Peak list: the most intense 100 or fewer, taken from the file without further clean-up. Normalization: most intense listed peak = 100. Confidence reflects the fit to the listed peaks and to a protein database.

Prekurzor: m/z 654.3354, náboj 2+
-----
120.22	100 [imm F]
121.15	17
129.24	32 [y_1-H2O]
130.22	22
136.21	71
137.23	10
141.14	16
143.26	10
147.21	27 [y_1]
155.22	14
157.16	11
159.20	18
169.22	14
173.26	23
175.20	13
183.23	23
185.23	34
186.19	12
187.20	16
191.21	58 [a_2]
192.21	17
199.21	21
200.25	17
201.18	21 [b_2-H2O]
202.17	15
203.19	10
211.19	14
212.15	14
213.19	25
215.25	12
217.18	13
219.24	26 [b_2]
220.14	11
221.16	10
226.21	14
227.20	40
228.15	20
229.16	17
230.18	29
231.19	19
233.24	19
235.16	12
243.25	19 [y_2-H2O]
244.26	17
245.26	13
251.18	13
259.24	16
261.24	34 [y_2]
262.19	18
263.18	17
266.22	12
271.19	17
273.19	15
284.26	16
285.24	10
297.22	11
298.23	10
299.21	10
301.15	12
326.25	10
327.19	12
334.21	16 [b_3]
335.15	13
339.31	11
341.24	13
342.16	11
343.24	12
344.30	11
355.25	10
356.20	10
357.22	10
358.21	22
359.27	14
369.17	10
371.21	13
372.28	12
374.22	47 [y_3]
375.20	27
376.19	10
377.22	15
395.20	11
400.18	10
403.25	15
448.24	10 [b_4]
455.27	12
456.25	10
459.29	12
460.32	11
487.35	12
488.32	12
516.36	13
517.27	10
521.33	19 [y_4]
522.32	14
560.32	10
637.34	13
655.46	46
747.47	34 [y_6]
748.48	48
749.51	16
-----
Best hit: AFDNIPEFLNK - 0.99
Chemical formula: C61H90N14O18; Calculated mass: 1306.6558 Da; Error: +0.4 ppm; Species: Apis mellifera; Measured neutral mass: 1306.656 Da; Stretches of unproven order: A1-F2, P6-E7

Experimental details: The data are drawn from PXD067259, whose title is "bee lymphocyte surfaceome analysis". Species: Apis mellifera. Experimental condition: material: hemocytes; extract: cell-surface tryptic shaving peptides. The proteins were cleaved with trypsin. MS2 spectra: HCD, acquired on Orbitrap Exploris 240. Fragment tolerance: 0.5 m/z.